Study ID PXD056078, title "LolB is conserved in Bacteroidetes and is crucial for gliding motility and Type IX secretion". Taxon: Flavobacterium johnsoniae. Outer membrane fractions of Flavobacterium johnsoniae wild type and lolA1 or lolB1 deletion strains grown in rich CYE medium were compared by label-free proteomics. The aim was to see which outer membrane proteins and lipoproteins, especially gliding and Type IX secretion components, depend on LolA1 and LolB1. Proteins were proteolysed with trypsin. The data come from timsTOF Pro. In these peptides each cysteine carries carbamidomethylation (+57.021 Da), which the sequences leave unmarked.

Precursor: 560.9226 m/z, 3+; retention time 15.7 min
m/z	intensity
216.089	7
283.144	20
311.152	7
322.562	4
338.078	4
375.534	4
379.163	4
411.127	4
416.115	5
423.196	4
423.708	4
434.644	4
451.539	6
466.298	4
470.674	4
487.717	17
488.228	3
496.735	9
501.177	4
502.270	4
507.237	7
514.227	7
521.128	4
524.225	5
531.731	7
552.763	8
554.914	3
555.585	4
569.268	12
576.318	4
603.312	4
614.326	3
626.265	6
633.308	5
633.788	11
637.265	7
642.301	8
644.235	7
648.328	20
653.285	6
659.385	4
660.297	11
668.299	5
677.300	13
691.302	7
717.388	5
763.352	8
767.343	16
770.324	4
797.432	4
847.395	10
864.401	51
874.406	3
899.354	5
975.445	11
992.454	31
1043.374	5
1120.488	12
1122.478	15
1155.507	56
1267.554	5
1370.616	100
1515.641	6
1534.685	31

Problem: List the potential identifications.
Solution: FYSQYQTDEEKSR (firm)

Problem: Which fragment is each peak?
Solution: 648.328 -> y5 | 763.352 -> y6 | 864.401 -> y7 | 992.454 -> y8 | 496.735 -> y8++ | 1155.507 -> y9 | 642.301 -> y10++ | 1370.616 -> y11 | 767.343 -> y12++ | 502.270 -> y4-NH3 | 423.708 -> y7-H2O++ | 975.445 -> y8-NH3 | 488.228 -> y8-NH3++ | 569.268 -> y9-H2O++ | 633.788 -> y10-NH3++ | 677.300 -> y11-NH3++ | 1515.641 -> y12-H2O | 283.144 -> a2 | 554.914 -> parent-H2O+++